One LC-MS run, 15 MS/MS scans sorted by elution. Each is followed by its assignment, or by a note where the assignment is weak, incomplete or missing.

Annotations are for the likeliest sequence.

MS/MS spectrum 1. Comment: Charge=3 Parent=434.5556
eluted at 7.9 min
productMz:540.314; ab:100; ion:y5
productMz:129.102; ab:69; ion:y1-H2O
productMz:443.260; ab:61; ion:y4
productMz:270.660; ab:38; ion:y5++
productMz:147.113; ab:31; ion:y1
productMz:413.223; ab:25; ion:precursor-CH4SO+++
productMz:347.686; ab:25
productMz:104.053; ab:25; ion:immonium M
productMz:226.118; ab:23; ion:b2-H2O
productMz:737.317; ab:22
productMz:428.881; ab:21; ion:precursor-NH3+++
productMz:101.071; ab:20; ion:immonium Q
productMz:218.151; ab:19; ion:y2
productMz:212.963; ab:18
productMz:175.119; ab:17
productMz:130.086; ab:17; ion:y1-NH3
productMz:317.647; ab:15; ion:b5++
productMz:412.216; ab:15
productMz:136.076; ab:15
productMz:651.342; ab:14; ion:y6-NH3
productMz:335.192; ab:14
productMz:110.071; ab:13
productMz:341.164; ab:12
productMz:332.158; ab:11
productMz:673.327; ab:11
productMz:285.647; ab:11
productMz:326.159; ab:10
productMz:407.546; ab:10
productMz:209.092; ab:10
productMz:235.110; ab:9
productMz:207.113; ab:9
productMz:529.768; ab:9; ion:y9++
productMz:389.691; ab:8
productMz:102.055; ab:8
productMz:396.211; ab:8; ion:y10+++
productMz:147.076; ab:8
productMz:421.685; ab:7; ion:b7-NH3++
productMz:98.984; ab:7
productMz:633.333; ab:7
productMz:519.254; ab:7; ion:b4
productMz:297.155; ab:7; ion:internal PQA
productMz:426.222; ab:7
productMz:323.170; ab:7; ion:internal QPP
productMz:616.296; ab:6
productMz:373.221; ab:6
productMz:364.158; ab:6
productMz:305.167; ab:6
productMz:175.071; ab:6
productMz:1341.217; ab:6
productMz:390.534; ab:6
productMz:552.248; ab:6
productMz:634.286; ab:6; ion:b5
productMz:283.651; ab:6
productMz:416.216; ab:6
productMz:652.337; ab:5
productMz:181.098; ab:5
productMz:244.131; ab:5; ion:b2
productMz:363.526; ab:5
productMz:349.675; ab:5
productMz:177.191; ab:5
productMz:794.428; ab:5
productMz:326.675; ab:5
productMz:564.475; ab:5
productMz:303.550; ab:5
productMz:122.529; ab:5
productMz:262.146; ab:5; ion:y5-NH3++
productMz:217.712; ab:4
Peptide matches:
1. DKKM(+15.99)DQPPQAK: very high, 99%

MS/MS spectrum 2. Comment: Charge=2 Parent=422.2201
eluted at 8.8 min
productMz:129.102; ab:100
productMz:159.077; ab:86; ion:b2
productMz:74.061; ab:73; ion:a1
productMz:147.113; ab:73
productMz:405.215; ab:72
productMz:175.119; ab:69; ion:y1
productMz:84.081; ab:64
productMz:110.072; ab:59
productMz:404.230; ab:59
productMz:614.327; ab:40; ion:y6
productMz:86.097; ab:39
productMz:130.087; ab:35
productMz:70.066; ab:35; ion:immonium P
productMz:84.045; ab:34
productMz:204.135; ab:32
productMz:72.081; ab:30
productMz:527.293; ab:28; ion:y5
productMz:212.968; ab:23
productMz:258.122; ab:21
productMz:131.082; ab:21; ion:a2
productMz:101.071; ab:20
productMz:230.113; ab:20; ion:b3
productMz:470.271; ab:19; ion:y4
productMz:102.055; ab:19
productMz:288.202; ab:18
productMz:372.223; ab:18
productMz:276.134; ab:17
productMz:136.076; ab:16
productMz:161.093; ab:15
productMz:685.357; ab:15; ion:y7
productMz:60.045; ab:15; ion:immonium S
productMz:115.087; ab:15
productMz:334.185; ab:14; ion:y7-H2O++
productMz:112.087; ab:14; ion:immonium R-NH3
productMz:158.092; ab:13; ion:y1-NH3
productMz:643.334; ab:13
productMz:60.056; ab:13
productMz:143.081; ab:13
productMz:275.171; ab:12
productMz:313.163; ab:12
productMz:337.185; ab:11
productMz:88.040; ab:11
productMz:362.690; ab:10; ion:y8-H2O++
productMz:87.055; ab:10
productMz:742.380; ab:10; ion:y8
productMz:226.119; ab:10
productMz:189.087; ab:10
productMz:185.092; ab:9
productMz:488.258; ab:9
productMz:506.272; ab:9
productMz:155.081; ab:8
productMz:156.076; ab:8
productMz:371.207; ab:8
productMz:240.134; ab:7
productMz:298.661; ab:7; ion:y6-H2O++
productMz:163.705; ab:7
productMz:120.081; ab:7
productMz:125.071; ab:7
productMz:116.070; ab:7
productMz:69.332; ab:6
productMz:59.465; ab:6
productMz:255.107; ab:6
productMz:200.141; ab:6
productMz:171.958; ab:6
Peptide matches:
1. TGASGPTPR: very high, 99%

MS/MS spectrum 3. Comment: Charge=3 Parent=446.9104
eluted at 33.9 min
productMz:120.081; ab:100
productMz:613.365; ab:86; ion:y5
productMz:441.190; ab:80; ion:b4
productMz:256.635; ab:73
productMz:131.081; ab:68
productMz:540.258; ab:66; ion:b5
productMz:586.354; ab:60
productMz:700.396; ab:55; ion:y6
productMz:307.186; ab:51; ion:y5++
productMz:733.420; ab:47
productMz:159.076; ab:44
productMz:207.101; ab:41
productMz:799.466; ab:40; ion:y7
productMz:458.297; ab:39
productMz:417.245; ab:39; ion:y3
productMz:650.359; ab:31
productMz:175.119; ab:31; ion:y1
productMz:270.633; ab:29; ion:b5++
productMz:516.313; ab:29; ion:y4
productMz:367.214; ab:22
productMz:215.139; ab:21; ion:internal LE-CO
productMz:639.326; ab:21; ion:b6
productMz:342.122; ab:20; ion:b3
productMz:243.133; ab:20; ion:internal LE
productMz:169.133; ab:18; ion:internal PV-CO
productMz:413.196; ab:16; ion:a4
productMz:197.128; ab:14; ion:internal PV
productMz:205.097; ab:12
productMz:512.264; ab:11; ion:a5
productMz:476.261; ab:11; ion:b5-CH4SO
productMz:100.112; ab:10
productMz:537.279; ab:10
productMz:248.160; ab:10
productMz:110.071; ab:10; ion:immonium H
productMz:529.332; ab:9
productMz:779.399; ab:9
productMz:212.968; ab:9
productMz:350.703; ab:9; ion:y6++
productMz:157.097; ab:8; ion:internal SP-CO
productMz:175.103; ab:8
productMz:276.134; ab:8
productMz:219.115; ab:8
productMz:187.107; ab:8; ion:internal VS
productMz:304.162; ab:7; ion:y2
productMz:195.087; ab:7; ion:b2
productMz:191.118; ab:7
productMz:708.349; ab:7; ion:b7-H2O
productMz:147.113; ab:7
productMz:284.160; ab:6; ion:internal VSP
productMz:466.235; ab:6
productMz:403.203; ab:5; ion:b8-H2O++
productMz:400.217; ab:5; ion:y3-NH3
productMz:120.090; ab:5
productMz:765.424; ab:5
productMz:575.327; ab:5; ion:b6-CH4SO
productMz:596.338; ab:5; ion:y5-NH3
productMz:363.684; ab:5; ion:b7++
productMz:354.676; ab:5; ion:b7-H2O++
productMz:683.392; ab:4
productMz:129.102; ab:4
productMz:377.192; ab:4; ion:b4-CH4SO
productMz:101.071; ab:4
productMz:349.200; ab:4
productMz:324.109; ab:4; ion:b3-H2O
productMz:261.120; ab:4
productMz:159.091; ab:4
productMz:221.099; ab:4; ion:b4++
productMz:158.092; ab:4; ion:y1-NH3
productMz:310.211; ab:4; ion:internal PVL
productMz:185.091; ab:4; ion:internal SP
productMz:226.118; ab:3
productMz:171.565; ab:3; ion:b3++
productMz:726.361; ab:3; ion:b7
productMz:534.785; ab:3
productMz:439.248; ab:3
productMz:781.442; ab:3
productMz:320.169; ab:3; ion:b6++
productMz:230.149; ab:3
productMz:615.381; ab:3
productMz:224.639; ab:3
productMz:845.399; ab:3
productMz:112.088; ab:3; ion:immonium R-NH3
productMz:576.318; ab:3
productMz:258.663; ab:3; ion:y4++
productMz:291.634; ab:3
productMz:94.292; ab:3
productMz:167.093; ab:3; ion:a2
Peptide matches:
1. HGM(+15.99)VVVSPVLER: very high, 99%
Apparently also in the isolation window: SAFGAPLTK, charge 2, m/z 446.25; its peaks: 147.11 = y1, 159.08 = b2, 248.16 = y2, 458.30 = y4, 529.33 = y5, 586.35 = y6, 733.42 = y7

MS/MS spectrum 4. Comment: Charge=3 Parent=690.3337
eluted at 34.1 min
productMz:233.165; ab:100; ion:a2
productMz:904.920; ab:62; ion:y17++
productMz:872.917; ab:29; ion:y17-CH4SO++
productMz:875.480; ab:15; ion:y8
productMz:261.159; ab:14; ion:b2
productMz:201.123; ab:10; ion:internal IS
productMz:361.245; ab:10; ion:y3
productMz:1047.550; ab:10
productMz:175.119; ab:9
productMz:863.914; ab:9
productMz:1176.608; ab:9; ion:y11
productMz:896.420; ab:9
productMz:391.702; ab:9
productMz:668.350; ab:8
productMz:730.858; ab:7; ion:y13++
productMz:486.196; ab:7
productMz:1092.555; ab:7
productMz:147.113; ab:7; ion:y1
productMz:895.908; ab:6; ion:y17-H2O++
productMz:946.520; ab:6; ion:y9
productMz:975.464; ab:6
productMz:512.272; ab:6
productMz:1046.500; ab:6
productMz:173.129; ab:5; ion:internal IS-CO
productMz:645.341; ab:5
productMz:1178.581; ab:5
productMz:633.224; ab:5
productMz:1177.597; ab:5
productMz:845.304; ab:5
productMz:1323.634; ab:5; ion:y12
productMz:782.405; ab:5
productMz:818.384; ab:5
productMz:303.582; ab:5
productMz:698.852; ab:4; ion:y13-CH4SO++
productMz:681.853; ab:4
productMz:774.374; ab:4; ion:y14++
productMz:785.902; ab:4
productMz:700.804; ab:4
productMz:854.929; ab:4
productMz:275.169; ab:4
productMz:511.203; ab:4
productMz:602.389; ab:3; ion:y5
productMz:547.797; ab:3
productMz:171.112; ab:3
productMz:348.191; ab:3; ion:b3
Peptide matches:
1. FISSSSHM(+15.99)ETASGEQLTLK: very high, 99%

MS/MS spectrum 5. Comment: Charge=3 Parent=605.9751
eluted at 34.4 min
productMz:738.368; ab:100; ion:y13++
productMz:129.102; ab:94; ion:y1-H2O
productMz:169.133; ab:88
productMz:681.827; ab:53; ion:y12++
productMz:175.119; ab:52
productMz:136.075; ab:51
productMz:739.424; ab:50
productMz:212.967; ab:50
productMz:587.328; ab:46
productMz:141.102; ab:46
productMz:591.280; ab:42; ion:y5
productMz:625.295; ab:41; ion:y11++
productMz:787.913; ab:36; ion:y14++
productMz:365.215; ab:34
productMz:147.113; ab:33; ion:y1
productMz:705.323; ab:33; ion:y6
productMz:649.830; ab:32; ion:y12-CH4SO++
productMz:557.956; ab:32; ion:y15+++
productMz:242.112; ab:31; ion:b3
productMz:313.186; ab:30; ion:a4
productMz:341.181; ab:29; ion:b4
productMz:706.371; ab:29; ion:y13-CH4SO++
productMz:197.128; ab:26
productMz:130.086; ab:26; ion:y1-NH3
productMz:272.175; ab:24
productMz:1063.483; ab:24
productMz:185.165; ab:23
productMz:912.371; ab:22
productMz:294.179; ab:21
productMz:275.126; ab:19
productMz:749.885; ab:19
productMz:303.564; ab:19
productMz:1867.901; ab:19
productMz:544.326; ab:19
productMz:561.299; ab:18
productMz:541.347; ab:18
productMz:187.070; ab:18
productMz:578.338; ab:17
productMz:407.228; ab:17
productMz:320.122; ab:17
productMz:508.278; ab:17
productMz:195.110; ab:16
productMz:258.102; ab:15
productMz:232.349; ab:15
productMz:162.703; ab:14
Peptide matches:
1. SGPVILADETKNPAM(+15.99)EK: high, 90%

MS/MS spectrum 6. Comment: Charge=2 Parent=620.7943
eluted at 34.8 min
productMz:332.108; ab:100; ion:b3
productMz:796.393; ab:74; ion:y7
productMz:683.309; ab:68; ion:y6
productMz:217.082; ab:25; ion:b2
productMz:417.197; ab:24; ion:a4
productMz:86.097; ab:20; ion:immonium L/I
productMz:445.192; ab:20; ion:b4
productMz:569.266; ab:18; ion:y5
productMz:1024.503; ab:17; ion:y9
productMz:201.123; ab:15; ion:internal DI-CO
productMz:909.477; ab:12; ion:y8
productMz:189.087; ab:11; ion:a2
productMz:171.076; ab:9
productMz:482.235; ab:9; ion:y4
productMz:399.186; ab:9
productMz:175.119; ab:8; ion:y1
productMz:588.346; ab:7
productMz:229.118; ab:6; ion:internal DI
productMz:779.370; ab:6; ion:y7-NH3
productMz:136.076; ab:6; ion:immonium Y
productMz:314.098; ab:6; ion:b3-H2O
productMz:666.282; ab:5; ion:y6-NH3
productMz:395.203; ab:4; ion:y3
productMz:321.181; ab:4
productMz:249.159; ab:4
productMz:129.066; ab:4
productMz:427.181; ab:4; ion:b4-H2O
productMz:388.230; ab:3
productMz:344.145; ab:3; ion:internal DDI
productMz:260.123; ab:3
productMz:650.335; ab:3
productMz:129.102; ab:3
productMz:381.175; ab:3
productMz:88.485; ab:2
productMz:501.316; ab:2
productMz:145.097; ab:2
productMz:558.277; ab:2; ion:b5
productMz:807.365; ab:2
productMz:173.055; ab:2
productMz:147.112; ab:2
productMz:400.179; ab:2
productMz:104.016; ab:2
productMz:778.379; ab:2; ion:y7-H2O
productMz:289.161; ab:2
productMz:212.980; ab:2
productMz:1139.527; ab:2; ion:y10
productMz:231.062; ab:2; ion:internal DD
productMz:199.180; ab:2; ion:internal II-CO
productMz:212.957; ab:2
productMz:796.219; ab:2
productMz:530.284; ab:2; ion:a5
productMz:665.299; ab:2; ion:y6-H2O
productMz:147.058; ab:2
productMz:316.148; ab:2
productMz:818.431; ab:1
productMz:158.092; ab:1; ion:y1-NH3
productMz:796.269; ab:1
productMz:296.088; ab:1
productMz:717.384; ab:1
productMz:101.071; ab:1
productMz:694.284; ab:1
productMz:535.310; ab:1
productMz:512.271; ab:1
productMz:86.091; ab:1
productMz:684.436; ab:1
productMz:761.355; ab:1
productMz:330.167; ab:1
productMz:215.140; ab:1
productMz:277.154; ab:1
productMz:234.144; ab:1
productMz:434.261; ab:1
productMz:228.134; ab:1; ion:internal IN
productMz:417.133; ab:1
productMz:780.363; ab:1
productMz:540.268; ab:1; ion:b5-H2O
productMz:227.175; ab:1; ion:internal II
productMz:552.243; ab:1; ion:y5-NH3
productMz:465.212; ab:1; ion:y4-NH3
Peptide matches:
1. TDDIINSSGYR: very high, 99%

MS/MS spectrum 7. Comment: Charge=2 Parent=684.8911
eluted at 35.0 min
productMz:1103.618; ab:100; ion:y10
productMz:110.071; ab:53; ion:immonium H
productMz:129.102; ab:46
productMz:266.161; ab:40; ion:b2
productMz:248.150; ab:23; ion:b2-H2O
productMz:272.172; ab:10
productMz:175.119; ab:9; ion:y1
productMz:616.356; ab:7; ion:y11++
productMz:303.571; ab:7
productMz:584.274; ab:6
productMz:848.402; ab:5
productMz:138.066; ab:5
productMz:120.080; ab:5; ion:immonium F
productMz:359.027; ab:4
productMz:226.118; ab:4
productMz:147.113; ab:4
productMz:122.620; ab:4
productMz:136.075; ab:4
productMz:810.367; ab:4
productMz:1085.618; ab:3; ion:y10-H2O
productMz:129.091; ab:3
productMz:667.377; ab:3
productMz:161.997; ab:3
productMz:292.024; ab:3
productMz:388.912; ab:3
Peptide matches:
1. HKPSSNILFLGR: high, 90%

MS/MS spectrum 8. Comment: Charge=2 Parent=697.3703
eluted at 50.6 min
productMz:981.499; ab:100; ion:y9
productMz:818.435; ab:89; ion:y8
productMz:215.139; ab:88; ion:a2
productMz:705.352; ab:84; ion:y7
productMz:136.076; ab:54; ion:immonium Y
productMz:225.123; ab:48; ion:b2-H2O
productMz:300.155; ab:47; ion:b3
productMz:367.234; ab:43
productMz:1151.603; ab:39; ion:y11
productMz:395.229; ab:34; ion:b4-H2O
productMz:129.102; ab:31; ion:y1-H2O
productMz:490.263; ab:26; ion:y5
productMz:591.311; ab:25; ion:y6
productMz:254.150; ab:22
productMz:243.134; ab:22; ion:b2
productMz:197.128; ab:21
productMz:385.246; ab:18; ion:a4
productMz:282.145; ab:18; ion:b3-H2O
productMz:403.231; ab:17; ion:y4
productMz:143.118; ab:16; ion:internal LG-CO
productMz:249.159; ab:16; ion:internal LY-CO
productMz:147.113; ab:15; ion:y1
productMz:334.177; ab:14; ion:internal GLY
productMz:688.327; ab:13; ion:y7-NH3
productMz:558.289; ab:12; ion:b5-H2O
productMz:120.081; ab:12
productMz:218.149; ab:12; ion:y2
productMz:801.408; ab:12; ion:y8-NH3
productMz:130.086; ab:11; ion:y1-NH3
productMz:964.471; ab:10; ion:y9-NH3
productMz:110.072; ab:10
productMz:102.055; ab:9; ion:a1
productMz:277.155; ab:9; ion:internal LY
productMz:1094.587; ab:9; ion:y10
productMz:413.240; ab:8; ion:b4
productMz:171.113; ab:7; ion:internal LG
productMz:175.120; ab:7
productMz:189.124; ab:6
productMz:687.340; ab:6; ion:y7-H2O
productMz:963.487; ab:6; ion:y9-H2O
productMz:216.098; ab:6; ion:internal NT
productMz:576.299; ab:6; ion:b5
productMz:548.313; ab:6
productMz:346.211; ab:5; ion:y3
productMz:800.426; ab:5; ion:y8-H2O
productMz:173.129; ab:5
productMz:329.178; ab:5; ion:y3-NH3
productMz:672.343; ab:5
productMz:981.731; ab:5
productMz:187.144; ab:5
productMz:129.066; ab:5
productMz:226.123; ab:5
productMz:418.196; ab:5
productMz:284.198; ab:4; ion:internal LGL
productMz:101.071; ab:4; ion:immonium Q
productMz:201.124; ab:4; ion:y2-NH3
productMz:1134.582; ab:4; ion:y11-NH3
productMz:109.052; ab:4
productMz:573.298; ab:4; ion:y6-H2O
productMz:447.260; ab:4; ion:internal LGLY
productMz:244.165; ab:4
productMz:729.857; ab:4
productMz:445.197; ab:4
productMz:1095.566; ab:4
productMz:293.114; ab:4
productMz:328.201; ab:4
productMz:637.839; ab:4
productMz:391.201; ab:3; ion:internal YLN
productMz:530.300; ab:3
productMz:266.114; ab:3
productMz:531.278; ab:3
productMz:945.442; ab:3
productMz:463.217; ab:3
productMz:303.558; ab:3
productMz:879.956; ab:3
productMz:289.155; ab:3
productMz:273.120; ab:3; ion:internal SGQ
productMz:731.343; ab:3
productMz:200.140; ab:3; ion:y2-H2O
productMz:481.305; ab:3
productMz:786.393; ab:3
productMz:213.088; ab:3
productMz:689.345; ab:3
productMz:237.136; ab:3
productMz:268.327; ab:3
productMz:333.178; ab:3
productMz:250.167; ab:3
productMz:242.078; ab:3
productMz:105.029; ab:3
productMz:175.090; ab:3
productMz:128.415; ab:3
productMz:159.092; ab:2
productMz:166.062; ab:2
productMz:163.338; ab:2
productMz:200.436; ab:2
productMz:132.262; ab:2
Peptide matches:
1. ELGLYLNTSGQAK: very high, 99%

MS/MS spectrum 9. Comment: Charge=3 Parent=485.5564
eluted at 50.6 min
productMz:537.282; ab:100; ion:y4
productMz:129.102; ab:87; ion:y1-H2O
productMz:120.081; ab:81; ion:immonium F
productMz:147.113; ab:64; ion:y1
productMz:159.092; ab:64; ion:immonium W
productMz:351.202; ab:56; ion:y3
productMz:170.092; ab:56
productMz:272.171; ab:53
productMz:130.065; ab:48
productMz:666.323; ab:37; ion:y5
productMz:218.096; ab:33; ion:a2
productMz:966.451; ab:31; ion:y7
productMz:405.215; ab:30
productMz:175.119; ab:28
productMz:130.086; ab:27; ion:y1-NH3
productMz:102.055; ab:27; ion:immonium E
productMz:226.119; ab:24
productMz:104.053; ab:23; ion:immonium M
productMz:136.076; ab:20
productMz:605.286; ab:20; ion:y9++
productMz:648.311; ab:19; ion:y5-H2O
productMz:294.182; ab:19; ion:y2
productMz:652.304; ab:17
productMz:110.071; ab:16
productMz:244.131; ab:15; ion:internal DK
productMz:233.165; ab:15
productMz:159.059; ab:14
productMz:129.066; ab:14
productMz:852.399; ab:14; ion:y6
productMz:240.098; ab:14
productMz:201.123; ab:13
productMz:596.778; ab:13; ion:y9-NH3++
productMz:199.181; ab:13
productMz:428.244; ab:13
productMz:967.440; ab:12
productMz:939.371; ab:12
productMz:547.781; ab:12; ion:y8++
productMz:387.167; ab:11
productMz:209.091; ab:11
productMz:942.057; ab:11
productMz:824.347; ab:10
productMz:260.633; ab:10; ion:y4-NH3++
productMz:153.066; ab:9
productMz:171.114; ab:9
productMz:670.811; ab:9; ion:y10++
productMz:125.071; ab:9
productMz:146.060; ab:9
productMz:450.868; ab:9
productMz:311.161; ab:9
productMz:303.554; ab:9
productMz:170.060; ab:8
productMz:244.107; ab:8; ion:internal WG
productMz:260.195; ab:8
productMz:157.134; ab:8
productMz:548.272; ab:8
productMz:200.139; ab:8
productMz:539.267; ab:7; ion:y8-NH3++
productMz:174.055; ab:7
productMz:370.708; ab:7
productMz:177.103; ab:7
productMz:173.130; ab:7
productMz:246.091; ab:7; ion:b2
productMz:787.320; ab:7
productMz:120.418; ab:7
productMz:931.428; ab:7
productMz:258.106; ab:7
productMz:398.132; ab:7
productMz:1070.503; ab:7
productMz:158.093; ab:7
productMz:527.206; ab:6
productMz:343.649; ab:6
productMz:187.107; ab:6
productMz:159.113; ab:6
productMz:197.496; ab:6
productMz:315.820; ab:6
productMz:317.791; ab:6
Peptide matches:
1. NMDKNWEWGFK: very high, 99%

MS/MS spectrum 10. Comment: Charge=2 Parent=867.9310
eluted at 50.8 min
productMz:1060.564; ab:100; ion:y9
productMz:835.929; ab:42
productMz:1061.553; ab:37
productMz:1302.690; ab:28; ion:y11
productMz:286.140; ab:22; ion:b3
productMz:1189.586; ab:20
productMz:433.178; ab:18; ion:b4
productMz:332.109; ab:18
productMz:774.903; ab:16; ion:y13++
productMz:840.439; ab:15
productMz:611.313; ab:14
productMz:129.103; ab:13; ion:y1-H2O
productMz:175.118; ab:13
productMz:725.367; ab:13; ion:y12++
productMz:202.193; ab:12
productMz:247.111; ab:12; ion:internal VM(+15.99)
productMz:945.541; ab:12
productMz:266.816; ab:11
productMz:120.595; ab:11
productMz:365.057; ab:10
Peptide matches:
1. ADVM(+15.99)LEPFRPGVMEK: high, 90%

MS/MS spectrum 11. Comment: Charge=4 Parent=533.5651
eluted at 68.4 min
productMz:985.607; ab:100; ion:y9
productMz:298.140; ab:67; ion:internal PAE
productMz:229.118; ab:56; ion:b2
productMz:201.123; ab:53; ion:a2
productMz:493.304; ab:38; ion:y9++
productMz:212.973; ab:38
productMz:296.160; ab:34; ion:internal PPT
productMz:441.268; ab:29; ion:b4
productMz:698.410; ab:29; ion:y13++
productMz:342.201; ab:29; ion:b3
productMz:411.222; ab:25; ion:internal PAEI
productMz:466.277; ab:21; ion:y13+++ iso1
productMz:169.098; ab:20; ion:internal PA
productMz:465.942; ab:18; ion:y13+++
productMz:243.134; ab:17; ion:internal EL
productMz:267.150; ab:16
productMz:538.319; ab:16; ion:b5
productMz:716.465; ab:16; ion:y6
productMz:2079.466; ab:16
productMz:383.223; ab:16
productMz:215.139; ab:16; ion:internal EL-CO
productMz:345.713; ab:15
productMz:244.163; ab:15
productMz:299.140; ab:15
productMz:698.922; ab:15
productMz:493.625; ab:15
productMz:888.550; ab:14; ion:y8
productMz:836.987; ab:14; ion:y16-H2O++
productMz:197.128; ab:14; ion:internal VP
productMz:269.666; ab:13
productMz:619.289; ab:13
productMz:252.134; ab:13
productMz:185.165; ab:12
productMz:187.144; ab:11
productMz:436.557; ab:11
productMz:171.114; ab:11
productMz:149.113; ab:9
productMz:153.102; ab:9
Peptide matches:
1. VELVPPTPAEIPTAIQSLKK: high, 90%

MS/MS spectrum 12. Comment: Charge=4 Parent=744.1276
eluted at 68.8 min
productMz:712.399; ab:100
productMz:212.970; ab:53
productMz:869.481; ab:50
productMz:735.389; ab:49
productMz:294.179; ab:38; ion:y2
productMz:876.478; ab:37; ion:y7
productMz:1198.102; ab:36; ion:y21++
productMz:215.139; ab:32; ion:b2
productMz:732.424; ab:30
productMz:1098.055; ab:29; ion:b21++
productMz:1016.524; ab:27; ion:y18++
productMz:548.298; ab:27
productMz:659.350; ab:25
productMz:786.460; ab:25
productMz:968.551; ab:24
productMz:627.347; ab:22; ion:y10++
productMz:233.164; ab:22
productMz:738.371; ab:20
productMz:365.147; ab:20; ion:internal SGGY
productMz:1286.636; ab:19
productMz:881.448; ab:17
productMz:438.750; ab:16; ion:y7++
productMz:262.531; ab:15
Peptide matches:
1. TISGGYAEYALAADHTVYTLPEKLDFK: high, 90%

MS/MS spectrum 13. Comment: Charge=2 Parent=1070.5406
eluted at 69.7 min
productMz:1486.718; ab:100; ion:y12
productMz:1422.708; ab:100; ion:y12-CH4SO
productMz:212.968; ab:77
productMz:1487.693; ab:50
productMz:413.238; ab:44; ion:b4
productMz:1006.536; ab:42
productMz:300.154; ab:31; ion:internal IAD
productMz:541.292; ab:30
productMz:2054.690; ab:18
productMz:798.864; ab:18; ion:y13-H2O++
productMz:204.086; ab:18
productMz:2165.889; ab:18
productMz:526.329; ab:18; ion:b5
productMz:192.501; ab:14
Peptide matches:
1. LIADLQPNTEYSFVLM(+15.99)NR: low, 60%

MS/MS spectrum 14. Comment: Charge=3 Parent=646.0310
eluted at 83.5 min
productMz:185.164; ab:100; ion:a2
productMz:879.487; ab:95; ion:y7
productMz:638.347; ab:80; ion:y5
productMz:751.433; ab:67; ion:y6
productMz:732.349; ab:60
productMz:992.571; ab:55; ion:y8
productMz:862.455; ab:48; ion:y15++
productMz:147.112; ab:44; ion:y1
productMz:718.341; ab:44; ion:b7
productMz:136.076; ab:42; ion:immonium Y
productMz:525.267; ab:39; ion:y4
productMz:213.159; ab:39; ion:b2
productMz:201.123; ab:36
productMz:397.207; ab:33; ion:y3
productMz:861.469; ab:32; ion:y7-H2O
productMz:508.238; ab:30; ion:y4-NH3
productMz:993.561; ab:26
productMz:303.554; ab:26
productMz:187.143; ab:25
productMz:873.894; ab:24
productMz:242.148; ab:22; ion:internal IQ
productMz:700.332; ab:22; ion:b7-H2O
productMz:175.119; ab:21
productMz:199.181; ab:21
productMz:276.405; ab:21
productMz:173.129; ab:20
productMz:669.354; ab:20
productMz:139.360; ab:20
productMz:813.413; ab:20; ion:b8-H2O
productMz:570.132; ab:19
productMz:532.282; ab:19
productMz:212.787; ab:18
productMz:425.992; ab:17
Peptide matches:
1. VIMDSTALLIQLLQSYK: very high, 99%

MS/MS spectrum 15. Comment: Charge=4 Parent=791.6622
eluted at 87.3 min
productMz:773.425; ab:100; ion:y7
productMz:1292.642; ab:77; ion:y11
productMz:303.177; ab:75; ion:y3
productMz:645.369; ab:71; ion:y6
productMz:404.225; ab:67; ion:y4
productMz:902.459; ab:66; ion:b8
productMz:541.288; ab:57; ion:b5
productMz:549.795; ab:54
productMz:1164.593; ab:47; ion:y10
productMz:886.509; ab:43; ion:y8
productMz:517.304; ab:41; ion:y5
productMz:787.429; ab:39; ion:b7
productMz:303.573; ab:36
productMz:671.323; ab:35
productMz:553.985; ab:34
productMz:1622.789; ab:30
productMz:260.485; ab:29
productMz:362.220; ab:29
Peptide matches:
1. QGLLEFVDITAAGNISEIQDYLQQLTGAR: high, 90%

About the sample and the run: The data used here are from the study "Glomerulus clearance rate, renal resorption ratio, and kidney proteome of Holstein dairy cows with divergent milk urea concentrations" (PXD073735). Sampled organism(s): Bos taurus. Conditions of this sample: strain: German Holstein; material: kidney cortex and medulla; medium: total mixed ration, 15% crude protein. Digestion: trypsin. Measurements were performed with Q Exactive HF as the instrument.